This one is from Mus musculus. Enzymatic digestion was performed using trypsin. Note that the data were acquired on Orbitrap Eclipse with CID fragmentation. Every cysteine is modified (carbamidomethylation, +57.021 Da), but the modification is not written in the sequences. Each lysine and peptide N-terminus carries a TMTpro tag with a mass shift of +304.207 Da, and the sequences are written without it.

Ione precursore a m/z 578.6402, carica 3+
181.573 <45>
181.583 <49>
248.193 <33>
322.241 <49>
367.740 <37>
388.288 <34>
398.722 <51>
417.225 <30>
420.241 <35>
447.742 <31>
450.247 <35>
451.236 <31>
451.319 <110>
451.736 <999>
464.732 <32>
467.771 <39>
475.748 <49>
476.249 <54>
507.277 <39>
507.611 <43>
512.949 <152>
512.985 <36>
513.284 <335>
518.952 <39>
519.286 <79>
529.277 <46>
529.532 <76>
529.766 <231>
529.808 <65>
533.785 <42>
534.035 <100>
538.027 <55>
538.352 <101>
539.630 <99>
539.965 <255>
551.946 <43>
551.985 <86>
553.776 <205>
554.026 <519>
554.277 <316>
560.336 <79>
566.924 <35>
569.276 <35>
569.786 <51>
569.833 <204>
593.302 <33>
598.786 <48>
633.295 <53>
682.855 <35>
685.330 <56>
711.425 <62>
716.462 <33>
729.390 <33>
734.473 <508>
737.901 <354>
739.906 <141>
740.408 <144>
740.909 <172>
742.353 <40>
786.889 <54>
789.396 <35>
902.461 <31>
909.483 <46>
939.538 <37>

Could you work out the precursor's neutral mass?
1732.899 Da. Working: subtract the proton mass 1.00728 from the m/z, then multiply by 3.

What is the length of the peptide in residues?
Residue count: 9.

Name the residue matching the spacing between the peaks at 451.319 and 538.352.
The spacing comes out at 87.033. That corresponds to serine (S), residue mass 87.032.

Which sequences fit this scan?
1. DREQS(ph)PVSK (prob. 98%)

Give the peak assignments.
{"451.736": "b5-H3PO4^2", "734.473": "y4", "451.319": "y1", "538.352": "y2", "633.295": "b8-H2O^2", "598.786": "b7^2", "367.740": "y4^2", "420.241": "b1", "716.462": "y4-H2O", "451.236": "y5^2", "902.461": "b5-H3PO4", "417.225": "b4^2"}

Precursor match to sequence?
The theoretical value, m/z 578.6408, yields a relative error of -1.1 ppm.

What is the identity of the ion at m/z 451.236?
m/z 451.236 is due to y5^2, that is, the last 5 residues (SPVSK), charge 2+.